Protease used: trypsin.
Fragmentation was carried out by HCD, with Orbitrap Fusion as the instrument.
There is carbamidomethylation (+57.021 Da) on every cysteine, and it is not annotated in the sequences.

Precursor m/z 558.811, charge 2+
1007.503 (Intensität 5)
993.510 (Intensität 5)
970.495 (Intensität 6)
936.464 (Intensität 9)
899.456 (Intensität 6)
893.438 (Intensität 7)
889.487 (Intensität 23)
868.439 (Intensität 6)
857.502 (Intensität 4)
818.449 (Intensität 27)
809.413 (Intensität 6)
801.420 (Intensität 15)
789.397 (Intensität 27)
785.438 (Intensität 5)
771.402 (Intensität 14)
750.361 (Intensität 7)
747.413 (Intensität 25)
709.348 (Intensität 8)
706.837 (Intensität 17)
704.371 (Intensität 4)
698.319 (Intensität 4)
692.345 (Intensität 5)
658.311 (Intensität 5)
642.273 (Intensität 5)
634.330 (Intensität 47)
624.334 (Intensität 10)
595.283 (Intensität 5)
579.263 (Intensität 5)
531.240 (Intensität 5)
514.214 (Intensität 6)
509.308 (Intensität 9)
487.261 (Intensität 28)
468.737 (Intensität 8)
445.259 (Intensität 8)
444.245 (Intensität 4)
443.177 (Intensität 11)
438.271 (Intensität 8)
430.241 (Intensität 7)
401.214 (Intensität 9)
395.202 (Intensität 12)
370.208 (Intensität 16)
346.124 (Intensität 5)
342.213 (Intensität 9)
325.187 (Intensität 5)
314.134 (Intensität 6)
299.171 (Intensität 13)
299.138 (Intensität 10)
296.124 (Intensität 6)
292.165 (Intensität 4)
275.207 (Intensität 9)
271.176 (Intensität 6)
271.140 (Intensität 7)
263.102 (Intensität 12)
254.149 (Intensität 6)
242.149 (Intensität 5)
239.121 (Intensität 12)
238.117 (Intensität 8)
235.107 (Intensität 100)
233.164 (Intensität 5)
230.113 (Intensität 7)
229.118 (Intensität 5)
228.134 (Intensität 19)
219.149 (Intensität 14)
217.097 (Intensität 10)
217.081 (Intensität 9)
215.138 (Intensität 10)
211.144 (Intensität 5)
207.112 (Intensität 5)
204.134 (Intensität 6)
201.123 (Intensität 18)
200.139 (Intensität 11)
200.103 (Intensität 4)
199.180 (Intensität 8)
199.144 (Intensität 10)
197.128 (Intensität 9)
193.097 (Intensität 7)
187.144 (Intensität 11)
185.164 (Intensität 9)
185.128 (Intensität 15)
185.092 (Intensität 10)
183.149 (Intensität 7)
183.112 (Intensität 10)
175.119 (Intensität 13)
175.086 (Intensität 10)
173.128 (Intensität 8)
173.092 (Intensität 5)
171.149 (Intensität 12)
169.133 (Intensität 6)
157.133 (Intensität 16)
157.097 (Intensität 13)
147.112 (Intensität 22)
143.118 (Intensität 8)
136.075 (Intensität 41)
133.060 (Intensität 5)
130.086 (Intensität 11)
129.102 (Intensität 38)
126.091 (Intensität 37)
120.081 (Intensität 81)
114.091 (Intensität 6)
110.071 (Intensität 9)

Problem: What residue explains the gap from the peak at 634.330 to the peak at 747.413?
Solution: Peak-to-peak difference 113.083; matches leucine or isoleucine (L/I), residue mass 113.084.

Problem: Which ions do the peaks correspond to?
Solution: 120.08 [imm. F], 175.12 [y1], 200.14 [a3], 228.13 [b3], 242.15 [internal VAA], 271.18 [a4], 299.17 [b4], 342.21 [a5], 370.21 [b5], 401.21 [y8-NH3^2], 430.24 [y4], 487.26 [y5], 634.33 [y6], 747.41 [y7], 801.42 [y8-NH3], 818.45 [y8], 889.49 [y9]

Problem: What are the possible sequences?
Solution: AGVAAIFGPGTR - 0.99
Probable second peptide in the scan: DFPSEEAQFDAYKK [z=3] - 147.11 [y1], 263.10 [b2], 275.21 [y2], 438.27 [y3], 509.31 [y4], 624.33 [y5], 771.40 [y6], 899.46 [y7], 970.50 [y8]